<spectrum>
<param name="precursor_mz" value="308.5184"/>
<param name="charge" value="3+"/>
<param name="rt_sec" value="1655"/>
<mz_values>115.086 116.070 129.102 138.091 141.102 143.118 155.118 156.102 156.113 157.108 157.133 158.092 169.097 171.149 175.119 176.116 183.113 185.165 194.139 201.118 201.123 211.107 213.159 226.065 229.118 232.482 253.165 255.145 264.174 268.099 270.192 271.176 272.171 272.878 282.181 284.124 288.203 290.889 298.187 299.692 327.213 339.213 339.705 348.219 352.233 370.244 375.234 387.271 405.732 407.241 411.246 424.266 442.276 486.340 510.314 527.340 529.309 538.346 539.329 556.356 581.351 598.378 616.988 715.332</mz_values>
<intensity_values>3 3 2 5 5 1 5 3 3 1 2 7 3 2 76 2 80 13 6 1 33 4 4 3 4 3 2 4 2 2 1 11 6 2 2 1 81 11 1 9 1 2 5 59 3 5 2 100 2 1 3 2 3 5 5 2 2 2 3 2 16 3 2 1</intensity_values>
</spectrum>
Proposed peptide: LDPAVRPR
P(correct): 99%
Next best: nothing close
Share of listed intensity explained: 39%
Bonds covered: 6 of 7
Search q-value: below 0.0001
Source protein: Flagellar associated protein (CHLRE_11g467531v5, A0A2K3D764)
Organism: Chlamydomonas reinhardtii
Residues whose order the peaks leave open: V5-R6
Peaks accounted for:
  157.108 y1-H2O
  158.092 y1-NH3
  175.119 y1
  201.123 a2
  211.107 b2-H2O
  229.118 b2
  232.482 y6 3+
  255.145 y2-NH3
  264.174 y4 2+
  272.171 y2
  284.124 DPA internal
  299.692 y5 2+
  327.213 AVR internal
  339.705 y6-NH3 2+
  348.219 y6 2+
  405.732 y7 2+
  411.246 y3-NH3
  424.266 PAVR internal
  510.314 y4-NH3
  527.340 y4
  581.351 y5-NH3
  598.378 y5

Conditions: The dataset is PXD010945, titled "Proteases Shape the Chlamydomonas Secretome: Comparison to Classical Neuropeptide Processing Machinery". Sample organism: Chlamydomonas reinhardtii. Sample details: material: soluble secretome of mating gametes; extract: SDS-PAGE gel slice, tryptic digest. Protease for the digest: trypsin. MS used: Orbitrap Fusion.